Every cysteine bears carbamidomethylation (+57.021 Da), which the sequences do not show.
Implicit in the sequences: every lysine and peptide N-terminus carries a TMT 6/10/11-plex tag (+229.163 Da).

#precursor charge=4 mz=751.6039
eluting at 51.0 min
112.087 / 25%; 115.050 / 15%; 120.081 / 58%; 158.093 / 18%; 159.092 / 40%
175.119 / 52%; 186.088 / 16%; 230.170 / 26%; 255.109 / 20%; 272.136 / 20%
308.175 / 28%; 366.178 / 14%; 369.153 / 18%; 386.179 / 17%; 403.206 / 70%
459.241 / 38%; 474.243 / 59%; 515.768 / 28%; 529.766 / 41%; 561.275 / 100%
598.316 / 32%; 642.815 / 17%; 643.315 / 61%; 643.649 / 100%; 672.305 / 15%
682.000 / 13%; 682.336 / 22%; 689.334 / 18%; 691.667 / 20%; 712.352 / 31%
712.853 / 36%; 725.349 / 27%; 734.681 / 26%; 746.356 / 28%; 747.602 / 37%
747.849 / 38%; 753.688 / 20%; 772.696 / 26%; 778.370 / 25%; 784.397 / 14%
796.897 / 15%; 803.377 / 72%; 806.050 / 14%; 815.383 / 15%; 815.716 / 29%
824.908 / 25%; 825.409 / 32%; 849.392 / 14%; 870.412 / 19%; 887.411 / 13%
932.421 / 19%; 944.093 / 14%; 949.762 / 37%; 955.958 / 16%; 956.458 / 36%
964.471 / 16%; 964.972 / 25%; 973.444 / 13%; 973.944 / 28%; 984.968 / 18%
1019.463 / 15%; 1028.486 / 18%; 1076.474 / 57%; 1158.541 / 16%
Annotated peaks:
175.119,y1 +R
403.206,y4 +GGN
474.243,y5 +A
561.275,y6 +S
689.334,y7 +Q
746.356,y8 +G
803.377,y9 +G
932.421,y10 +E
1076.474,y12 +GS
973.444,y20++
459.241,b2 +ND
308.175,b3++ +R
529.766,b6++ +WQE
642.815,b8++ +PE
964.471,b14++
643.315,b14+++
158.093,y1-NH3
272.136,y2-NH3
386.179,y4-NH3
672.305,y7-NH3
598.316,b3-NH3
784.397,b4-NH3
712.352,b9-NH3++
824.908,b12-NH3++
955.958,b14-NH3++
115.050,int GG
186.088,int GQ
112.087,immonium R-NH3
120.081,immonium F
159.092,immonium W
230.170,whole tag
643.649,b14+++ M+1
712.853,b9-NH3++ M+1
825.409,b12-NH3++ M+1
956.458,b14-NH3++ M+1
964.972,b14++ M+1
973.944,y20++ M+1
Top candidate: NDRWQEPERPAGFDGSEGGQSAGGNR
Match confidence: confident
PTMs: only the fixed ones
Elemental formula: C121[13C]4H188N41[15N]O45
Monoisotopic mass: 3002.3818 Da
Precursor error: +1.6 ppm
Intensity explained: 70%
Bonds covered: 13 of 25
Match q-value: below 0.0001
Observed mass: 3002.386 Da

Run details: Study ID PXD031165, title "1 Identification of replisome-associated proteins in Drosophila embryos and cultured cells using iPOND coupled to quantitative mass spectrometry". The biological source of the sample is Drosophila melanogaster. The sample: extract: iPOND streptavidin pull-down of EdU-labelled nascent chromatin; multiplexed conditions: EdU pulse and thymidine chase replicates. Digested with trypsin. The technique used to fragment the peptides was HCD.